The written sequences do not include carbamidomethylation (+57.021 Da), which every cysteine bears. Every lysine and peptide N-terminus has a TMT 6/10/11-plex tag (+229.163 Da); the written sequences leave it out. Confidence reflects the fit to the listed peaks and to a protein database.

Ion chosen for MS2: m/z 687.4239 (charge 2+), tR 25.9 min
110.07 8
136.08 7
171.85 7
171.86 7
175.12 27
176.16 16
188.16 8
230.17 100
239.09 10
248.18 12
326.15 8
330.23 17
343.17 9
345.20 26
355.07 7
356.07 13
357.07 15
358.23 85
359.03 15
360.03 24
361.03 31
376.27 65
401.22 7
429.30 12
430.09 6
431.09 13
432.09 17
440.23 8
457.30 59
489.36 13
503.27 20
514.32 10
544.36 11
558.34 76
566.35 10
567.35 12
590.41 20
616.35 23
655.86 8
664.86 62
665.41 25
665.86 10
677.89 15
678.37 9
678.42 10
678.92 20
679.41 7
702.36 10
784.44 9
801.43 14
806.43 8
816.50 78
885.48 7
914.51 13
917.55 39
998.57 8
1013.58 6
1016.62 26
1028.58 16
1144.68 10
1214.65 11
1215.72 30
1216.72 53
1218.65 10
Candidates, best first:
1. QVTPETIK, almost certain, 99%
Mods: only the fixed ones
Formula: C56[13C]8H110N12[15N]2O18
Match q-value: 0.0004
Measured neutral mass: 1372.833 Da
Cleavage: one end was not made by the enzyme
Marked peaks: 230.17 [cleaved tag] | 358.23 [b(1)] | 816.50 [y(5)] | 558.34 [b(3)] | 376.27 [y(1)] | 457.30 [b(2)] | 917.55 [y(6)] | 1016.62 [y(7)] | 590.41 [y(3)] | 330.23 [a(1)] | 489.36 [y(2)] | 429.30 [a(2)] | 678.42 [precursor-H2O^2+] | 784.44 [b(5)] | 998.57 [b(7)] | 885.48 [b(6)]

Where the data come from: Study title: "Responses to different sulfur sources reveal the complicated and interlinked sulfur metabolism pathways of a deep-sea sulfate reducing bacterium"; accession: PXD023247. Source species: Oceanidesulfovibrio marinus. Sample conditions: run type: fraction series; strain: CS1; material: cells. The enzyme used for digestion was trypsin. Peptides were fragmented with HCD and the spectra were recorded on Q Exactive Plus.